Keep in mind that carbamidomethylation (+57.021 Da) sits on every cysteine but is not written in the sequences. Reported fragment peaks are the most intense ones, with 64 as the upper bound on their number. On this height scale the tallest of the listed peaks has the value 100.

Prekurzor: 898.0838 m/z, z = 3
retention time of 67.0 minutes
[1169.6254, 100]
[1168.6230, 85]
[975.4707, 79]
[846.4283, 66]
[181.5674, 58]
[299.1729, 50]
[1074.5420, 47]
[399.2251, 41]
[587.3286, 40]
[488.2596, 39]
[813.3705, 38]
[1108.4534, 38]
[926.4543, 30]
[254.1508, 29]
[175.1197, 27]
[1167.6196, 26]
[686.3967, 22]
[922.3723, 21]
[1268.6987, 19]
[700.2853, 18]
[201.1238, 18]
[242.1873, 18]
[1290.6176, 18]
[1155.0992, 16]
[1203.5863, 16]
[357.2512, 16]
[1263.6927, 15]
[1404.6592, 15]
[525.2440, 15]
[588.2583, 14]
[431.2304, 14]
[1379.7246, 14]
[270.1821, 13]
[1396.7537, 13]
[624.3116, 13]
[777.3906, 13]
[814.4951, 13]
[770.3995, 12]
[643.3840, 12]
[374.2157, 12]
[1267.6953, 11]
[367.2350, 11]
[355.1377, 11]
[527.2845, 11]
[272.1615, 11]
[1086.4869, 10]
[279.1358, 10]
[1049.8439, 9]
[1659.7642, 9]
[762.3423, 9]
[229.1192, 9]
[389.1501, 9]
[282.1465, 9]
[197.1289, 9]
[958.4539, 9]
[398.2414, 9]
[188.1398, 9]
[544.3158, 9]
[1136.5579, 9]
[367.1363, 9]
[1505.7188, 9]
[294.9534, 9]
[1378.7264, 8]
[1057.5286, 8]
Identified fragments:
175.1197,y1+
374.2157,y3+
488.2596,y4+
587.3286,y5+
686.3967,y6+
846.4283,y7+
975.4707,y8+
1074.5420,y9+
1203.5863,y10+
1290.6176,y11+
1404.6592,y12+
1505.7188,y13+
700.2853,b5+
813.3705,b6+
926.4543,b7+
1086.4869,b8+
958.4539,y8-NH3+
367.1363,internal-HND
389.1501,internal-VEC
Matches:
- FWHNDIICTTNSEVECVVNAQR (almost certain, 99%)
PTMs: only the fixed ones
Elemental formula: C114H174N34O38S2
Cleavages seen: 16 of 21
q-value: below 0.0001

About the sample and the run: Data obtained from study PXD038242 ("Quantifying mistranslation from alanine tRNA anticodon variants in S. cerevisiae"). The sample was taken from Saccharomyces cerevisiae. Enzyme used for proteolysis: trypsin. Acquired on Orbitrap Eclipse with HCD.